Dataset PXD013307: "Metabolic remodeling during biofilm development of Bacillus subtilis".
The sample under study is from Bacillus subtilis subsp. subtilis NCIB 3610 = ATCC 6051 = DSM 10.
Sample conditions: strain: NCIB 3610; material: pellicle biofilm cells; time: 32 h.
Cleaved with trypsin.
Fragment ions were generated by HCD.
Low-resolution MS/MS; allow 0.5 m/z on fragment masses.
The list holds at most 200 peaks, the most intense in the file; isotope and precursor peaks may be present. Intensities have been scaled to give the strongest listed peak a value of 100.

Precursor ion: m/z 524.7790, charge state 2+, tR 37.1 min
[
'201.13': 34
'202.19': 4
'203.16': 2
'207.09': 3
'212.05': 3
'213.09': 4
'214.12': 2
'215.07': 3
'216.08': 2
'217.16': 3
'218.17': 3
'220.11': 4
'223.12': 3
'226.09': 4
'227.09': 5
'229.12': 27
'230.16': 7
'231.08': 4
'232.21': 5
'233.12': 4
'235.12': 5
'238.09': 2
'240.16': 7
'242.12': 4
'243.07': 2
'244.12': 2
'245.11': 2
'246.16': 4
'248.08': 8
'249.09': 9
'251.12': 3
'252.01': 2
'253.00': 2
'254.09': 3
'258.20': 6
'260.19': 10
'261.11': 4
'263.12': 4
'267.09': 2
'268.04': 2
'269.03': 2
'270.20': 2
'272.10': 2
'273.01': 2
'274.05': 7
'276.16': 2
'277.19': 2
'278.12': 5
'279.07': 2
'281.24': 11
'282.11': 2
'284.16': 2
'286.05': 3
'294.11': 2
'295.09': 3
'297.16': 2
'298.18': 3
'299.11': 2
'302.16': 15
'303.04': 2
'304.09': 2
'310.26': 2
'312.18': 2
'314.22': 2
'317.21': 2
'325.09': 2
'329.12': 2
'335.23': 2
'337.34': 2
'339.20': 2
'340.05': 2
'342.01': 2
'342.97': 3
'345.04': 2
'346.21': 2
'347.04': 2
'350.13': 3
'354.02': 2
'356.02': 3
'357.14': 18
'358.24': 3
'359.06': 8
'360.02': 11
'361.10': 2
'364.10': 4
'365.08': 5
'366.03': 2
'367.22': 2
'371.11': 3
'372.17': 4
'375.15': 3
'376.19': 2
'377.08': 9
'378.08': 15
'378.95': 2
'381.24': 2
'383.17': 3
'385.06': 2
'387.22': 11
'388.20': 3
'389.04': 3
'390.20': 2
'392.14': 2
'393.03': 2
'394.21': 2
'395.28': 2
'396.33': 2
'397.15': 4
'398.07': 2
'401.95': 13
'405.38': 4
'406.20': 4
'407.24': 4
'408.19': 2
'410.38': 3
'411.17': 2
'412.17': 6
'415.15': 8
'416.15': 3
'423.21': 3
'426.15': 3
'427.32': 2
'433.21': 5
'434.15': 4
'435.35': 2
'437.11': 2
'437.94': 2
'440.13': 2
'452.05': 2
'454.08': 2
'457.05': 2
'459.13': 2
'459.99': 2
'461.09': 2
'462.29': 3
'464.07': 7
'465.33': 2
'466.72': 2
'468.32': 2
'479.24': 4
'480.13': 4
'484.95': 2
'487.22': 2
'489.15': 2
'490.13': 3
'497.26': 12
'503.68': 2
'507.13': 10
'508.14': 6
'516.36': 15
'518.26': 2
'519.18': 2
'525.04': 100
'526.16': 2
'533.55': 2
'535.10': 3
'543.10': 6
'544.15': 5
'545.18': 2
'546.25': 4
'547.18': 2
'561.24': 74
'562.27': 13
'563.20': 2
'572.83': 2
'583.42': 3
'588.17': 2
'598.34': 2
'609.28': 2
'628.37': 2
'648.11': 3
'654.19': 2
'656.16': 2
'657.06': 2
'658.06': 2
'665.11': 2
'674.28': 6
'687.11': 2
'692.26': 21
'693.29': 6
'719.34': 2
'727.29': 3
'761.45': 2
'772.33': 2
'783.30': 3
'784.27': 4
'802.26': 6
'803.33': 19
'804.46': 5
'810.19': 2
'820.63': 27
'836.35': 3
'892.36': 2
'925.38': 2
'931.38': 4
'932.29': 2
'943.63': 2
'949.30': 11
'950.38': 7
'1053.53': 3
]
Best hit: VEQMPGFIK [0.99]
Calculated monoisotopic mass: 1047.5423 Da | Intensity explained: 30% | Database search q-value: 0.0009 | Protein: Uncharacterized protein YwnF (ywnF, P71041) | Taxon: Bacillus subtilis | Residues the ladder does not order: I8-K9
Peak identities: {"201.13": "a2", "229.12": "b2", "260.19": "y2", "281.24": "y5++", "357.14": "b3", "358.24": "b3 M+1", "407.24": "y3", "464.07": "y4", "561.24": "y5", "562.27": "y5 M+1", "692.26": "y6", "693.29": "y6 M+1", "803.33": "y7-NH3", "804.46": "y7-NH3 M+1", "820.63": "y7", "949.30": "y8", "950.38": "y8 M+1"}